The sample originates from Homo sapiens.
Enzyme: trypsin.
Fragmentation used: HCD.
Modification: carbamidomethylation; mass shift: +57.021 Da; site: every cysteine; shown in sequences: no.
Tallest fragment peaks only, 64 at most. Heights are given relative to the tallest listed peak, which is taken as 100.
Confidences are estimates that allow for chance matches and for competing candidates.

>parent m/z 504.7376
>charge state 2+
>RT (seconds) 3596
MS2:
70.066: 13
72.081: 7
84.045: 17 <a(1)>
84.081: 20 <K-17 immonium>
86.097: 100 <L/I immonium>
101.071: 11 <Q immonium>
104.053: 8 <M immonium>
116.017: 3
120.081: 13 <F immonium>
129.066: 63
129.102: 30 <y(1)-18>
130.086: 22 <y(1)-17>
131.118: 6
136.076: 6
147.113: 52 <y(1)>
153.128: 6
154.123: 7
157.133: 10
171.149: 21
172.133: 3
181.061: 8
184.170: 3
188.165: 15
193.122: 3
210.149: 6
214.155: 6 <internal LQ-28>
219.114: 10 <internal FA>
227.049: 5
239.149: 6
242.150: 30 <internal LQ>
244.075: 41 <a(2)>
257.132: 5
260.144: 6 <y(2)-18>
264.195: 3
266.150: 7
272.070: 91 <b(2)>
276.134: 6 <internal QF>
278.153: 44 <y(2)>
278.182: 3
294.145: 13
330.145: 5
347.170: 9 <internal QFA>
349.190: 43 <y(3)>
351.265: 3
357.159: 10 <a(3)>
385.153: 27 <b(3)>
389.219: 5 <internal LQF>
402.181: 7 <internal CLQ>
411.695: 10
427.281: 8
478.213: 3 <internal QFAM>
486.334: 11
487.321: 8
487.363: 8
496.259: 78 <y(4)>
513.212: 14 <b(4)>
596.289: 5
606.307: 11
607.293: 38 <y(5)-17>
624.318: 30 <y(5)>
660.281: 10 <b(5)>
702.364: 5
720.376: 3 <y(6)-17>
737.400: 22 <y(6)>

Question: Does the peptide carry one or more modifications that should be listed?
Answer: Yes; cyclisation to pyroglutamate on the N-terminus.

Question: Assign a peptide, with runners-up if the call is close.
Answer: [Gln->pyro-Glu]-QCLQFAMK
Probability: 99%

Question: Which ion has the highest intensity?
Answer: The identity of the m/z 86.097 peak is L/I immonium: the immonium ion of leucine or isoleucine.